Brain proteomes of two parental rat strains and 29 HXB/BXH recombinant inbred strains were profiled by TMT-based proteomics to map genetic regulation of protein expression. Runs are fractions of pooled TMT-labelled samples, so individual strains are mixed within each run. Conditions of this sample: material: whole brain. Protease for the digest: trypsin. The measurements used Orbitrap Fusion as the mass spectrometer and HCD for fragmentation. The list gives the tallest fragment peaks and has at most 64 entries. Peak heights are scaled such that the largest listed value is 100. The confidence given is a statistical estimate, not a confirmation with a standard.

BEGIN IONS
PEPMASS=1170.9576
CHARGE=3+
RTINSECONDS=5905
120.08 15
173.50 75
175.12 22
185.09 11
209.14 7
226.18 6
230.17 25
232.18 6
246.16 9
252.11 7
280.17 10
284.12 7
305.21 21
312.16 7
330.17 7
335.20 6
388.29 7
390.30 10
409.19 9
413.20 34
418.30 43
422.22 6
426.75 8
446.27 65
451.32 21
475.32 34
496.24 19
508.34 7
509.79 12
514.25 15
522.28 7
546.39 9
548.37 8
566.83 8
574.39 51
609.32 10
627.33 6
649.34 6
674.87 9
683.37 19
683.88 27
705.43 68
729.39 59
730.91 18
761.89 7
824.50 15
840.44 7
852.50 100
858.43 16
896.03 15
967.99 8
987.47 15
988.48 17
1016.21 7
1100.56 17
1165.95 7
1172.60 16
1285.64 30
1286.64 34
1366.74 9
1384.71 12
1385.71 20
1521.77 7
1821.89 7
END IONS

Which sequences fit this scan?
(+304.21)-LGVMFPSLDTLVLANNHVNAIEEPADSLAR
Confidence in the match: confident
Close rivals: none in contention

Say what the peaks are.
ion	m/z
b5	852.50
b4	705.43
y4	446.27
y7	729.39
b3	574.39
b1	418.30
y12 13C	1286.64
int. PSLD	413.20
b2	475.32
y12	1285.64
y1	175.12
cleaved tag	305.21
y9 13C	988.48
y10	1100.56
y8	858.43
y22-H2O++	1172.60
y9	987.47
a5	824.50
immonium F	120.08
int. PSLDT	514.25
y13	1384.71
int. PS	185.09
a1	390.30
a3	546.39
y2	246.16
int. NH	252.11
int. LDT-H2O	312.16
int. LDT	330.17
y14	1521.77
int. PAD	284.12
int. HVNA	422.22
int. PSLDTL	627.33